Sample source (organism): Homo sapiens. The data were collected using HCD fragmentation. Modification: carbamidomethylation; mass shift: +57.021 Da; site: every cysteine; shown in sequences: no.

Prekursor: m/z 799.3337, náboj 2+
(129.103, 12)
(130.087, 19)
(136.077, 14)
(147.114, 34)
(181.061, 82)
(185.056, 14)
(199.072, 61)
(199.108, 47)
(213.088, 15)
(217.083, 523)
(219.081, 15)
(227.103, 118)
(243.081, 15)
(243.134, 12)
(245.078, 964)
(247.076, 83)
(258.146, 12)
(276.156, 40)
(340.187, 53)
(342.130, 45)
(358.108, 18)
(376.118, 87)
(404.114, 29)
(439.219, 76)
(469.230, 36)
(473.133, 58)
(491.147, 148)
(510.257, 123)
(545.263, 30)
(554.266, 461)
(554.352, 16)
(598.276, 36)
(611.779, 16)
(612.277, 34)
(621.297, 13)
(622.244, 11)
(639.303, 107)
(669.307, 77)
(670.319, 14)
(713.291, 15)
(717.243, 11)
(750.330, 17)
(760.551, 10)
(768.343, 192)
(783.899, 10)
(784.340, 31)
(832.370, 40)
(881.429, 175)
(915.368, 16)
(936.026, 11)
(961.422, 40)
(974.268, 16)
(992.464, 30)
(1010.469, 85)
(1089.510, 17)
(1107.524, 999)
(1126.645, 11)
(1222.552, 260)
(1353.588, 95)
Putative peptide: DEMDPEIEEAYEK (confidence 0.99)
Chemical formula: C67H100N14O29S
Theoretical neutral mass: 1596.6501 Da
Mass error: +1.7 ppm
Cleavages seen: 11 of 12
From protein: Polyadenylate-binding protein-interacting protein 1 (PAIP1, Q9H074)
Organism: Homo sapiens
Interpreted peaks:
(129.103, 12) y1-H2O
(130.087, 19) y1-NH3
(136.077, 14) Y immonium
(147.114, 34) y1
(181.061, 82) none
(185.056, 14) none
(199.072, 61) none
(199.108, 47) internal-PE-CO
(213.088, 15) internal-DP
(217.083, 523) a2
(219.081, 15) internal-MD-CO
(227.103, 118) internal-PE
(243.081, 15) none
(243.134, 12) internal-EI
(245.078, 964) b2
(247.076, 83) internal-MD
(258.146, 12) y2-H2O
(276.156, 40) y2
(340.187, 53) internal-PEI
(342.130, 45) internal-DPE
(358.108, 18) b3-H2O
(376.118, 87) b3
(404.114, 29) none
(439.219, 76) y3
(469.230, 36) internal-PEIE
(473.133, 58) b4-H2O
(491.147, 148) b4
(510.257, 123) y4
(545.263, 30) y9-H2O++
(554.266, 461) y9++
(554.352, 16) none
(598.276, 36) internal-PEIEE
(611.779, 16) y10++
(612.277, 34) none
(621.297, 13) none
(622.244, 11) none
(639.303, 107) y5
(669.307, 77) internal-PEIEEA
(670.319, 14) none
(713.291, 15) none
(717.243, 11) b6
(750.330, 17) y6-H2O
(760.551, 10) none
(768.343, 192) y6
(783.899, 10) none
(784.340, 31) none
(832.370, 40) none
(881.429, 175) y7
(915.368, 16) none
(936.026, 11) none
(961.422, 40) none
(974.268, 16) none
(992.464, 30) y8-H2O
(1010.469, 85) y8
(1089.510, 17) y9-H2O
(1107.524, 999) y9
(1126.645, 11) none
(1222.552, 260) y10
(1353.588, 95) y11